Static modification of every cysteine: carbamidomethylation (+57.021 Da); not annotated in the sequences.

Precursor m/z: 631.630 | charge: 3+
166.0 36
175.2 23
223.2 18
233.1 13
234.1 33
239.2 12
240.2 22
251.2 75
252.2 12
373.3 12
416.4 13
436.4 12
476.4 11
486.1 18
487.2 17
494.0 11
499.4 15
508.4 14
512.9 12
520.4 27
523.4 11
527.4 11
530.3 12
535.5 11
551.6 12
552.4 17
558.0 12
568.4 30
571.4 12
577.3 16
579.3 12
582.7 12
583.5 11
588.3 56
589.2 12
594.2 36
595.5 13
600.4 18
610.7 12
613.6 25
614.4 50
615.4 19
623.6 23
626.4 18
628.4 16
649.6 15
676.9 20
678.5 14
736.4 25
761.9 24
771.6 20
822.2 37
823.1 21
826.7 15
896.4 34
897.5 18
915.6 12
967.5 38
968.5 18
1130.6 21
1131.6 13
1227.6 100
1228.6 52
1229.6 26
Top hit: IHTGEKPYACSECGKR
P(correct): 0.99
Other possibilities: none
Mods: only the fixed ones
Chemical formula: C78H125N25O26S2
Calculated monoisotopic mass: 1891.8669 Da
Backbone bonds with an ion: 10 of 15
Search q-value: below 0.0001
Protein match: Zinc finger protein 787 (Znf787, Q8BIF9)
Position in protein: 115-130
Species: Mus musculus
Neutral mass: 1891.868 Da
Fragment assignments:
* 175.2 = y1 +R
* 520.4 = y4 +CGK
* 736.4 = y6 +SE
* 896.4 = y7 +C
* 967.5 = y8 +A
* 1130.6 = y9 +Y
* 1227.6 = y10 +P
* 614.4 = y10²⁺
* 771.6 = y13²⁺ +GEK
* 822.2 = y14²⁺ +T
* 594.2 = y15³⁺ +H
* 251.2 = b2 +IH
* 499.4 = b9²⁺
* 579.3 = b10²⁺ +C
* 233.1 = b2-H2O
* 678.5 = y11²⁺ or b12-H2O²⁺
* 897.5 = y7 isotope
* 968.5 = y8 isotope
* 1131.6 = y9 isotope
* 1228.6 = y10 isotope

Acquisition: The sample was taken from Mus musculus. Protease: trypsin. Fragment tolerance: 0.5 m/z.